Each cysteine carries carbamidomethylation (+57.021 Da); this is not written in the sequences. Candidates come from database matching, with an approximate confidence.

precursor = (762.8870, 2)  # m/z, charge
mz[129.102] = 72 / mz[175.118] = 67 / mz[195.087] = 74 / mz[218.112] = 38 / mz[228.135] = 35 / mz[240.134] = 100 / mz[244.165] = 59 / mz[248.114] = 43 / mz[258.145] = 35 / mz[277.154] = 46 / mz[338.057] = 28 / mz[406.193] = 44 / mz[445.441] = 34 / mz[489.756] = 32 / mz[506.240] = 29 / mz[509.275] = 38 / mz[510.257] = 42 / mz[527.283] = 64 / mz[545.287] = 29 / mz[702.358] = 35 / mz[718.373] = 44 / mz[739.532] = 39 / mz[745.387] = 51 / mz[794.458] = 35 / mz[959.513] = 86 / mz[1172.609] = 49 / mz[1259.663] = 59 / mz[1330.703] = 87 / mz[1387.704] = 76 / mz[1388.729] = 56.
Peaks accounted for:
175.118	y1
718.373	y6
959.513	y9
1172.609	y12
1259.663	y13
1330.703	y14
1387.704	y15
195.087	b2
248.114	b3-H2O
Candidates:
1. HGASGGVGLAACQIAR (90%)
Modified residues: only the fixed ones
Precursor error: -2.1 ppm
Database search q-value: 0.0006
Protein match: Quinone oxidoreductase (CRYZ, Q08257)
Protein positions: 155-170
Taxon: Homo sapiens
Specificity: one end was not made by the enzyme

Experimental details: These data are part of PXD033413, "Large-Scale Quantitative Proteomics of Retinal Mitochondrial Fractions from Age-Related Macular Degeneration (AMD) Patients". The sample material stems from Homo sapiens. Proteolysis: trypsin. The spectra were recorded on Orbitrap Fusion Lumos.